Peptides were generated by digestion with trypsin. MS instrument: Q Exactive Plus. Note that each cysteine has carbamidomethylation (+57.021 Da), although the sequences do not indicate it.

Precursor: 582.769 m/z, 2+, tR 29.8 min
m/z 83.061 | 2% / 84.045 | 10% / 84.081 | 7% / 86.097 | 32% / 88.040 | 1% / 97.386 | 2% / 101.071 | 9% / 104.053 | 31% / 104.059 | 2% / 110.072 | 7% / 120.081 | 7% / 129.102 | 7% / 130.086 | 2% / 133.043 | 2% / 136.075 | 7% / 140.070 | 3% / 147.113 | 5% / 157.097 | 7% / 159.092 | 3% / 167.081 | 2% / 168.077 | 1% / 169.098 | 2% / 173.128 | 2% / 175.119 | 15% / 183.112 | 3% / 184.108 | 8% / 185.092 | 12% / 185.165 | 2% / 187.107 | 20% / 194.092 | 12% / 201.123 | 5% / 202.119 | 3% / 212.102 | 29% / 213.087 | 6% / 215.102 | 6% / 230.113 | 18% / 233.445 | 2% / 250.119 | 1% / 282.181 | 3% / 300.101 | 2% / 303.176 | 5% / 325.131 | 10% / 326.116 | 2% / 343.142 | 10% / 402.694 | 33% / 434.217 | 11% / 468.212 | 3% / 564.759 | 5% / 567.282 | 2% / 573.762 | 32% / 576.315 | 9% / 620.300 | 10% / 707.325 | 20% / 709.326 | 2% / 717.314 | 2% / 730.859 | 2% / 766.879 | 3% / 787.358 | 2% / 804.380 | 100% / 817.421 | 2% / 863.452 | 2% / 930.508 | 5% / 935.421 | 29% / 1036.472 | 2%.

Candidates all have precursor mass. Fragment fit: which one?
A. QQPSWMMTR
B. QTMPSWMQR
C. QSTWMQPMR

B = QTMPSWMQR. Tally of matched b and y ions: 2 for A, 11 for B and 2 for C.

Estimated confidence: 99%
Peak annotations: 804.380 [y6] | 402.694 [y6^2+] | 573.762 [precursor-18^2+] | 104.053 [imm M] | 935.421 [y7] | 212.102 [b2-18] | 707.325 [y5] | 230.113 [b2] | 175.119 [y1] | 185.092 [int(PS)] | 434.217 [y3] | 84.045 [imm Q-17] | 620.300 [y4] | 343.142 [b3-18] | 101.071 [a1] | 157.097 [int(PS-28)] | 213.087 [b2-17] | 303.176 [y2] | 159.092 [imm W] | 202.119 [a2] | 468.212 [y7^2+] | 167.081 [int(PS-18)] | 787.358 [y6-17] | 1036.472 [y8]